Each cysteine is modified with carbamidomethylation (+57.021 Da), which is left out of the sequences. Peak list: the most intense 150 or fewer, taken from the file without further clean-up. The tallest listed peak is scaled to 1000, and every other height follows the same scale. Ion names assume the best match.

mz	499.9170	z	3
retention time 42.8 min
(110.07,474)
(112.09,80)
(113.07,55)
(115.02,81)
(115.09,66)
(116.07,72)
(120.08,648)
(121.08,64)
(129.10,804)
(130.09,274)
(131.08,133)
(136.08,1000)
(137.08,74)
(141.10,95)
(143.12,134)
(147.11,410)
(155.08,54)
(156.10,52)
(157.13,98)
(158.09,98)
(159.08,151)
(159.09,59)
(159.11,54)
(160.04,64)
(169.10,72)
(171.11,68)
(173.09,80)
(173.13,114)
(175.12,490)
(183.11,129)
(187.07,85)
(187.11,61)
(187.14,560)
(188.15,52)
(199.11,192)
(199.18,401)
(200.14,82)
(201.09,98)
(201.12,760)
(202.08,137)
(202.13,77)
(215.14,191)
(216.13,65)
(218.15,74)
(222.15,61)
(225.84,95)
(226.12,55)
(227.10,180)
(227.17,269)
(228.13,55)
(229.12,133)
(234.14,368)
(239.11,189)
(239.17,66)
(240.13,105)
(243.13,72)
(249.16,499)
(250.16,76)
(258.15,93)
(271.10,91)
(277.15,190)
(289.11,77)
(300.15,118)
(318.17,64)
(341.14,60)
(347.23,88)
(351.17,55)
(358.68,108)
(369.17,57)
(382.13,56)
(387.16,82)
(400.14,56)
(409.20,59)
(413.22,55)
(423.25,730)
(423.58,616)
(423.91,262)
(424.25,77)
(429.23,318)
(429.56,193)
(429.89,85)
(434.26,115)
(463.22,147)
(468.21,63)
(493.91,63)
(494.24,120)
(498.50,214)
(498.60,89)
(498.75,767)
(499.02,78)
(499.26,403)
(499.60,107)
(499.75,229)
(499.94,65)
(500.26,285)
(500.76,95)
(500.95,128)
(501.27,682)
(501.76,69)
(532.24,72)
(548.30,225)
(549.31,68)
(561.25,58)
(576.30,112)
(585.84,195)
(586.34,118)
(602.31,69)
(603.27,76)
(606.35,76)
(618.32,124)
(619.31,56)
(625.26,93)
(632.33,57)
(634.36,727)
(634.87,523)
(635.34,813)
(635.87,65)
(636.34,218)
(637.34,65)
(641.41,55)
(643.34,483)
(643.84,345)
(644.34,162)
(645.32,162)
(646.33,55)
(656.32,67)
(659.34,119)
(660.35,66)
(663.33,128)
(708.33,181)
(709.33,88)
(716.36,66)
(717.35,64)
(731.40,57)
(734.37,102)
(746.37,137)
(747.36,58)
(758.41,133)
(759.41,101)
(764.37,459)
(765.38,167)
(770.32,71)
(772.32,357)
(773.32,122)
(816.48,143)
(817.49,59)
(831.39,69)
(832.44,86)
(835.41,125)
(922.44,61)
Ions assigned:
129.10: y1-H2O
130.09: y1-NH3
136.08: immonium Y
137.08: immonium Y 13C
147.11: y1
216.13: y2-H2O
234.14: y2
240.13: int(GLS-H2O)
249.16: a2
250.16: a2 13C
258.15: int(GLS)
271.10: int(SNS-H2O)
277.15: b2
289.11: int(SNS)
300.15: int(IEG)
318.17: y6^2
347.23: y3
409.20: y8-H2O^2
434.26: y4
463.22: b4
493.91: precursor-H2O^3
494.24: precursor-NH3^3
548.30: y5
549.31: y5 13C
576.30: b5
635.34: y6
636.34: y6 13C
637.34: y6 13C2
645.32: b6-H2O
646.33: b6-H2O 13C
663.33: b6
716.36: b7-H2O
734.37: b7
746.37: y7-H2O
764.37: y7
765.38: y7 13C
835.41: y8
922.44: y9
Peptide: YIEGLSAESNSISK (very strong, 99%)
Modified residues: none
Theoretical neutral mass: 1496.7359 Da
Share of listed intensity explained: 30%
Bond coverage: 11 of 13
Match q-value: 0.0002
Source protein: Protein polybromo-1 (PBRM1, Q86U86)
Location: 1613-1626
Species: Homo sapiens
Residues whose order the peaks leave open: Y1-I2, E3-G4

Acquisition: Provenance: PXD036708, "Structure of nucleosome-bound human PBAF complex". The sample comes from Homo sapiens. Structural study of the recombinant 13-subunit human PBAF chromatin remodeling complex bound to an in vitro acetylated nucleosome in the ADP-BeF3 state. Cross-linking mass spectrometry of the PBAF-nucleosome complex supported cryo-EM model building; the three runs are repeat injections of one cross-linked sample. Recorded for this sample: strain: Expi293F; material: purified recombinant PBAF complex bound to acetylated nucleosome; treatment: DSS cross-linking with ADP-BeF3. The protein sample was treated with trypsin for digestion. These are HCD spectra acquired on Q Exactive.